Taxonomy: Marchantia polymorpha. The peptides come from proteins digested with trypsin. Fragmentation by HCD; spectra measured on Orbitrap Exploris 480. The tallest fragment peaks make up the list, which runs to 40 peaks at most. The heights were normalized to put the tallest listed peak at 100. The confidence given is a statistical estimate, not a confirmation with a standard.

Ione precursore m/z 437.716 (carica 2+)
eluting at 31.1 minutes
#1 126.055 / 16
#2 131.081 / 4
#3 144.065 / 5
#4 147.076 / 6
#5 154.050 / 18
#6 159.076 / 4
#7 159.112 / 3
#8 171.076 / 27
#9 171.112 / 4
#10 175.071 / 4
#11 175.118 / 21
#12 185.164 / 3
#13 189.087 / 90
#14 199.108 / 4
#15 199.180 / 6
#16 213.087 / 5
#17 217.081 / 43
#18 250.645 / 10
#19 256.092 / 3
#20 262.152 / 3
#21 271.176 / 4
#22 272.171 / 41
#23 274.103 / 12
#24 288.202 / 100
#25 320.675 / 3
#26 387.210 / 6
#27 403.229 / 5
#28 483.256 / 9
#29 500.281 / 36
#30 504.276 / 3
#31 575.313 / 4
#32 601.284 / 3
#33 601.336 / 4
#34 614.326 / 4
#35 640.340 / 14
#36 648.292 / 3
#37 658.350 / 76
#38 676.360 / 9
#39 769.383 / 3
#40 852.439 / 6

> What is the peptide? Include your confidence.
SEGTPDLR (0.99)

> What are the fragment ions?
* 288.202 = y2
* 189.087 = a2
* 658.350 = y6
* 217.081 = b2
* 500.281 = y4
* 175.118 = y1
* 640.340 = y6-H2O
* 274.103 = b3
* 250.645 = y4 2+
* 483.256 = y4-NH3
* 403.229 = y3
* 213.087 = int. PD
* 159.076 = int. GT
* 271.176 = y2-NH3
* 171.112 = int. TP-CO
* 131.081 = int. GT-CO
* 199.108 = int. TP
* 769.383 = y7-H2O
* 320.675 = y6-H2O 2+
* 256.092 = b3-H2O

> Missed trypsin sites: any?
No missed cleavages.

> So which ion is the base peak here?
The ion at m/z 288.202 is y2, corresponding to the last 2 residues (LR), charge 1+.